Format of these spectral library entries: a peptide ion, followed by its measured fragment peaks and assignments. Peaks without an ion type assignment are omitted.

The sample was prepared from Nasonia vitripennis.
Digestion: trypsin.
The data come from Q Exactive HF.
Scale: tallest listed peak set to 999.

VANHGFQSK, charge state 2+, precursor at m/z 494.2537
72.082 ... 336 imm V; 84.081 ... 705 imm K-NH3; 110.072 ... 617 imm H
129.102 ... 999 y1-H2O; 130.086 ... 386 y1-NH3; 143.119 ... 144 a2
147.113 ... 573 y1; 171.113 ... 102 b2; 216.137 ... 103 y2-H2O
234.144 ... 152 y2; 409.201 ... 160 y7++; 444.721 ... 140 y8++
445.223 ... 155 y8++ 13C; 566.296 ... 395 y5; 703.350 ... 144 y6
Probability correct: 99%